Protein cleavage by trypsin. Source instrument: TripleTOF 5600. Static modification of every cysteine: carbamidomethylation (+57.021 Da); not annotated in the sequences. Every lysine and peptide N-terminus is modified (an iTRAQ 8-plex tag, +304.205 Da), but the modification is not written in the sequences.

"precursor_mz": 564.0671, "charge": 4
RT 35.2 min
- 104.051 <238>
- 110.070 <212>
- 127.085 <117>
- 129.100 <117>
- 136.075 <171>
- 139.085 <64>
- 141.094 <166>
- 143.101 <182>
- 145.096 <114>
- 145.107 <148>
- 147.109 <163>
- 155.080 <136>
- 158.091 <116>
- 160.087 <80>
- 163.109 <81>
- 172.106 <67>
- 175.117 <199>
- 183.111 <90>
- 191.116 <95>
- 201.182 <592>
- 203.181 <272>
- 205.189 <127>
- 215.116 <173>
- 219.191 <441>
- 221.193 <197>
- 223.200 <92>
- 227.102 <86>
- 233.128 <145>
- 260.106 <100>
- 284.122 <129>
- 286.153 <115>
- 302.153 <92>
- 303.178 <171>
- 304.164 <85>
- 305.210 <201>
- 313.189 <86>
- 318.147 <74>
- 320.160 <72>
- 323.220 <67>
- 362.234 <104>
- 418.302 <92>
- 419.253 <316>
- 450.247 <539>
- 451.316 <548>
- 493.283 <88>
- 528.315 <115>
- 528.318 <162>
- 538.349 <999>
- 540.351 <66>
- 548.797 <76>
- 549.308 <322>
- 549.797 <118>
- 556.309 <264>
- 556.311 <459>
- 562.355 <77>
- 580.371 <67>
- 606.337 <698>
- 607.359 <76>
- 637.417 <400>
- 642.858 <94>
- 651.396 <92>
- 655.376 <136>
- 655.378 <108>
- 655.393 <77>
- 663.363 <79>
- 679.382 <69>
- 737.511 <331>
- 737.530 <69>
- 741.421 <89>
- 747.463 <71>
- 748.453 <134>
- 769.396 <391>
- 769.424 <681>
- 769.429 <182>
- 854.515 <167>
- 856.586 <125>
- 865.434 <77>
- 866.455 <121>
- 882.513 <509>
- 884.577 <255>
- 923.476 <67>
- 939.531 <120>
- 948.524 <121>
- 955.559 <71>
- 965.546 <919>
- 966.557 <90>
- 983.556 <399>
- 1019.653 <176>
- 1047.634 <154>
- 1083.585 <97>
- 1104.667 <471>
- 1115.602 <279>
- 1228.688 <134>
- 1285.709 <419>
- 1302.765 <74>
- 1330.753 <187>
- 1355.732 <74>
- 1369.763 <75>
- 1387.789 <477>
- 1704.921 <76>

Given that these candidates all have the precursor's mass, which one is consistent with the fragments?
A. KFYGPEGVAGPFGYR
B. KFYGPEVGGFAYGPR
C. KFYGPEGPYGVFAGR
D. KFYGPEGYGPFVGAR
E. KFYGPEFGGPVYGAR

The answer is C.

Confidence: 0.90
Marked peaks: y1 175.117; y3 303.178; y4 450.247; y5 549.308; y6 606.337; y7 769.396; y8 866.455; y9 923.476; b1 737.511; b2 884.577; b3 1047.634; b4 1104.667; b6 1330.753; b7 1387.789; b10 1704.921; y1-NH3 158.091; y2-NH3 215.116; y3-NH3 286.153; b7-H2O 1369.763; a2 856.586; a3 1019.653; a6 1302.765; internal GPE 284.122; internal GVF 304.164; internal YGP 318.147; internal YGV 320.160; imm Y 136.075
Probable second peptide in the scan: GGHVNLTMLGAMQVSK [z=4] - b2 419.253; y1 451.316; y2 538.349; b3 556.311; y3 637.417; b5 769.424; b6 882.513; b7 983.556; b11 1355.732